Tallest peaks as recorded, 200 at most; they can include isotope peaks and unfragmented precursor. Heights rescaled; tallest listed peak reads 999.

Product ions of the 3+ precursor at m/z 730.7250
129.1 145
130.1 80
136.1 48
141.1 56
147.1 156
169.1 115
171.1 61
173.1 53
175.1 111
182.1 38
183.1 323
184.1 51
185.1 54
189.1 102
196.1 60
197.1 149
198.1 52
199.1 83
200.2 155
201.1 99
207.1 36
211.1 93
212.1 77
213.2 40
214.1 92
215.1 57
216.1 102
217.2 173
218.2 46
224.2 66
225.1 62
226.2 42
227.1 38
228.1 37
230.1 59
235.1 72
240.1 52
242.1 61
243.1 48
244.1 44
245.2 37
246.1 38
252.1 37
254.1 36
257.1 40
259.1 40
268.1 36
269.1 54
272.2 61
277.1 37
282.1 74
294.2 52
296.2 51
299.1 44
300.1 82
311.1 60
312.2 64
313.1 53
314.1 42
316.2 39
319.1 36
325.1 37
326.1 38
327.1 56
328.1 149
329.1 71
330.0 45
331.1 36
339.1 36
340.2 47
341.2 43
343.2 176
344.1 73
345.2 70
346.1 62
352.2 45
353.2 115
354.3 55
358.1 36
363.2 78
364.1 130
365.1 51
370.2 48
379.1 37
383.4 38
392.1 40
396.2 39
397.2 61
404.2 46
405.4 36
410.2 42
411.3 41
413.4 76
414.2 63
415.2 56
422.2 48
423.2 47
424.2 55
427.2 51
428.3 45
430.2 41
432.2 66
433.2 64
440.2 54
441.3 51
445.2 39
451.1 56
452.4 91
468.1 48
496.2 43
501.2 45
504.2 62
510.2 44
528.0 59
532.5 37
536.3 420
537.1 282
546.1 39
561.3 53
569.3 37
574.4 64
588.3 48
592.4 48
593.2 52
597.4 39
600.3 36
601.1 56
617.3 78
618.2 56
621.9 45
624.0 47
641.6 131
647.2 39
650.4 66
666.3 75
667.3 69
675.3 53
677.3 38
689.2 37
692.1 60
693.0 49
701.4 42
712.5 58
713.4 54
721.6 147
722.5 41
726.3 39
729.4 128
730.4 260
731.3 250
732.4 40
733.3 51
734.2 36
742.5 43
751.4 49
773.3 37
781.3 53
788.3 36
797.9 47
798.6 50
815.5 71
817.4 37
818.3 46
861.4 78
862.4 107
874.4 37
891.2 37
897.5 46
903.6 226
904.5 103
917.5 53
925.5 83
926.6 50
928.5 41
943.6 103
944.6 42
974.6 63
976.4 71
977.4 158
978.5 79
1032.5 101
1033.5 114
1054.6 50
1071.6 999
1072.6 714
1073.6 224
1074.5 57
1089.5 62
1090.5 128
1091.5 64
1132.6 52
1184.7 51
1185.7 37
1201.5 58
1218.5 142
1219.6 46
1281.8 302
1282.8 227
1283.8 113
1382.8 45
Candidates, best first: {"SEM[Oxidation]SQQTTPIPAPRPPLPVK": "confident, 99%"}
PTMs: oxidation on M3
Formula: C96H160N26O30S
Monoisotopic mass: 2189.1514 Da
Precursor mass error: +0.8 ppm
Explained intensity: 27%
From protein: Phosphatidylinositol 3,4,5-trisphosphate 5-phosphatase 1 (Inpp5d, Q9ES52)
Taxon: Mus musculus
Precursor neutral mass: 2189.153 Da
Stretches of unproven order: S1-M3, Q5-T7, P9-I10, P13-R14, P15-L17
What each peak is: y1-H2O 129.1, y1 147.1, a2 189.1, b2-H2O 199.1, y2 246.1, y3 343.2, b3 364.1, b4 451.1, y8++ 452.4, y10++ 536.3, y12++ 641.6, y6 650.4, y8 903.6, y8 M+1 904.5, y9 974.6, y10 1071.6, y10 M+1 1072.6, y12 1281.8, y12 M+1 1282.8, y13 1382.8

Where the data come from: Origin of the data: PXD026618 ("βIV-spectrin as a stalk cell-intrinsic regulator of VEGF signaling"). Sample source (organism): Mus musculus. Sample conditions: material: endothelial cells. Spectra were acquired on Orbitrap Fusion Lumos. Expect fragment mass errors of up to 0.5 m/z.